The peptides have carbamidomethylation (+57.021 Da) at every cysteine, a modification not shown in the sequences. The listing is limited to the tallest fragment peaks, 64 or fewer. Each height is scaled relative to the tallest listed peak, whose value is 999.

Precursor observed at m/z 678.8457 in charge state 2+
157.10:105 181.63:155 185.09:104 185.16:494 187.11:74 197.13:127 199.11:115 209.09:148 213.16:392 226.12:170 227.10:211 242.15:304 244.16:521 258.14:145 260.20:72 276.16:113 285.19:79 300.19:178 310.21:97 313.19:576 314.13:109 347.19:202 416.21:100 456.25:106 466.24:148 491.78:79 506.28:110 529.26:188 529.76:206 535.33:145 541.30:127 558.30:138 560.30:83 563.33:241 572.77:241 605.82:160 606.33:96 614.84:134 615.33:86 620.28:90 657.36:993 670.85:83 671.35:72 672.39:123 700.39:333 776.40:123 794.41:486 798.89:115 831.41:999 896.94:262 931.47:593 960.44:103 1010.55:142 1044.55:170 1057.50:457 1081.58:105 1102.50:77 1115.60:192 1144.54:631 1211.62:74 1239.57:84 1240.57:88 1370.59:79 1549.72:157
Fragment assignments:
y2: 260.20
y7: 831.41
y7^2: 416.21
y8: 960.44
y9: 1057.50
y9^2: 529.26
y10: 1144.54
y10^2: 572.77
b2: 213.16
b3: 300.19
a2: 185.16
SPE internal: 314.13
y9^2 M+1: 529.76
Suggested sequence: IVSPEPSEEELK (prob. 90%)
Mass error: -3.8 ppm | Cleavages seen: 5 of 11 | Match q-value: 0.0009 | Source protein: Activator of SKN7 protein 10 (ASK10, P48361) | Species: Saccharomyces cerevisiae | Order not fixed by the main ion series: I1-V2, P6-E10, L11-K12

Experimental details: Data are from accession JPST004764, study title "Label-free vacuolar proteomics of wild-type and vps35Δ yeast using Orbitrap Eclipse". Material from Saccharomyces cerevisiae was analysed. The sample: strain: BY4741; material: isolated vacuoles; genotype: vps35 deletion; time: stationary phase. Enzymatic digestion was performed using trypsin. Note that the data were acquired on Orbitrap Eclipse with HCD fragmentation.